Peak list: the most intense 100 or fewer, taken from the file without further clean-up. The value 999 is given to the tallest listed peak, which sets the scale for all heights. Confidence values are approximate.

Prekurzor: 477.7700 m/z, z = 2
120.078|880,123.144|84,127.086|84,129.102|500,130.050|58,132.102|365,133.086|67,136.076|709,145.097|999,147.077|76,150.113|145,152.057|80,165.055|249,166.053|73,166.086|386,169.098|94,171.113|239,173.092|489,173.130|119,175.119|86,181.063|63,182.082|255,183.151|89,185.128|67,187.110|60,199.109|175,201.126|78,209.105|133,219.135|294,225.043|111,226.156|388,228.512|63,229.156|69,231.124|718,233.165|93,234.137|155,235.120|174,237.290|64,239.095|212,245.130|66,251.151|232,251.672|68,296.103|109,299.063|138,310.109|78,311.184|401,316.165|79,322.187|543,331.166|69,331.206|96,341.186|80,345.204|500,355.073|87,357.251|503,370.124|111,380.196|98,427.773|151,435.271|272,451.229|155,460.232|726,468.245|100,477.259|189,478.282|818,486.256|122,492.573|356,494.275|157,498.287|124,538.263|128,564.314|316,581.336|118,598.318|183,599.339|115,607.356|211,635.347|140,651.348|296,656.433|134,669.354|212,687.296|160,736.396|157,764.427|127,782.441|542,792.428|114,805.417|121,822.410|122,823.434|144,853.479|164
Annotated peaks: a2 145.097, int LAH 322.187, y7 782.441, b2 173.092, y1 132.102, y6-18 651.348, y2 219.135, int LAHL 435.271, y6 669.354, b6 607.356, y5 598.318, y8 853.479, b5 494.275, b7 736.396, int AHLE 451.229, b8 823.434, y7-18 764.427, b8-18 805.417, int HLE 380.196, y2-18 201.126
Ranked matches:
#1 TALAHLESL (99%)
Modifications: none; Molecular formula: C42H71N11O14; Explained intensity: 30%; Backbone bonds with an ion: 8 of 8; Measured neutral mass: 953.525 Da

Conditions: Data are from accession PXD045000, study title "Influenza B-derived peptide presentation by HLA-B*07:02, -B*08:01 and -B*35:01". The material is from Homo sapiens. Experimental condition: strain: C1R.B*35:01; material: B-lymphoblastoid cells; genotype: transfected with HLA-B*35:01; treatment: uninfected; extract: HLA class I peptides immunopurified with W6/32 antibody; fraction: pool 2. Sample preparation did not include digestion with a protease. The mass spectrometer used for acquisition was Q Exactive.